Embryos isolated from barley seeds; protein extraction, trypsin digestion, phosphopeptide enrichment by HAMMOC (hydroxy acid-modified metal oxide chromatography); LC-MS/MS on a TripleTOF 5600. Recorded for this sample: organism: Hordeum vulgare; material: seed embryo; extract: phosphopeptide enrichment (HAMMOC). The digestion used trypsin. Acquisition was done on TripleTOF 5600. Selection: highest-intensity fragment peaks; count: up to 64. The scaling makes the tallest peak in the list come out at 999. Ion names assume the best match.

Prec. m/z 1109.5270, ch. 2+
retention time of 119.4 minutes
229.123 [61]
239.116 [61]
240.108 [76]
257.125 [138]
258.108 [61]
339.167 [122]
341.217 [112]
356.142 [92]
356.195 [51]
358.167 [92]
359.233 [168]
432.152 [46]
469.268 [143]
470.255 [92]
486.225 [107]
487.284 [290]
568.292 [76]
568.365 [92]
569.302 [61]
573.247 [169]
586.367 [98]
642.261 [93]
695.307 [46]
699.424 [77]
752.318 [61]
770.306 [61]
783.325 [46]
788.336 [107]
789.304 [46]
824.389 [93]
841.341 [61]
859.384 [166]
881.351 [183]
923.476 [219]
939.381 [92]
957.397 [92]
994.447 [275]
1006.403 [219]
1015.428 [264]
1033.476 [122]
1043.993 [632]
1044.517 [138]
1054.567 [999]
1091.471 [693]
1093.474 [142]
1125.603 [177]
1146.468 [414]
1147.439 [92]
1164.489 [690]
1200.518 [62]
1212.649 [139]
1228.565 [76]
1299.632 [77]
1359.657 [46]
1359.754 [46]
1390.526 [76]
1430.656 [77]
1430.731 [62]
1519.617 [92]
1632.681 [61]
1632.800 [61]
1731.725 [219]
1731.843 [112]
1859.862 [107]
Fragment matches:
y3 359.23
y4 487.28
y5 586.37
y9 1054.57
y10 1125.60
y11 1212.65
y12 1359.66
y13 1430.73
b2 229.12
b3 358.17
b4 486.23
b5 573.25
b7 788.34
b8 859.38
b9 1006.40
b11 1164.49
b14 1519.62
b15 1632.68
b17 1859.86
y3-H2O 341.22
y4-NH3 470.26
b6-H2O 642.26
b11-H2O 1146.47
b11-NH3 1147.44
internal QQ 257.13
internal EQ 258.11
internal VQQ 356.20
Matches:
1. DLEQSSQAM[Oxidation]SAPEELVQQVL (near certain)
Elemental formula: C92H152N24O37S | Bonds covered: 13 of 19 | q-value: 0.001 | Observed mass: 2217.039 Da | Termini: one end was not made by the enzyme